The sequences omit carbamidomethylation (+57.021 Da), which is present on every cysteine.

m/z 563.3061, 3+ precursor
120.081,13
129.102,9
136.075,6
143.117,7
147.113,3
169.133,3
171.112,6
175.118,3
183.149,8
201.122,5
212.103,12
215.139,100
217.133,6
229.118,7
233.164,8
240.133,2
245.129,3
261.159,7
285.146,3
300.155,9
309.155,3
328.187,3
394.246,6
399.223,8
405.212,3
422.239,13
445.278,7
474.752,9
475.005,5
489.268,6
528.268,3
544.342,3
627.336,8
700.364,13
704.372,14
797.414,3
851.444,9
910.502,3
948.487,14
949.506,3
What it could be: {"VAEVIDIPFCVAGGIK": "very high"}
Intensity explained: 34%
Cleavages seen: 10 of 15
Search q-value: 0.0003
From protein: Imidazole glycerol phosphate synthase subunit HisF (hisF, P60665)
Protein positions: 69-84
Species: Escherichia coli
Observed mass: 1686.896 Da
Order not fixed by the main ion series: V1-A2, I5-D6, A12-I15
Peak identities:
* 948.487 = y9
* 704.372 = y7
* 120.081 = immonium F
* 474.752 = y9(2+)
* 851.444 = y8
* 129.102 = y1-H2O
* 300.155 = b3
* 627.336 = b6
* 399.223 = b4
* 143.117 = a2
* 445.278 = y5
* 171.112 = b2
* 147.113 = y1
* 544.342 = y6
* 328.187 = int VID

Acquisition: organism=Escherichia coli. Conditions of this sample: strain: K-12; material: cell pellet; medium: M9 minimal medium with glucose. Cleaved with trypsin. Recorded with HCD fragmentation (instrument: Q Exactive Plus).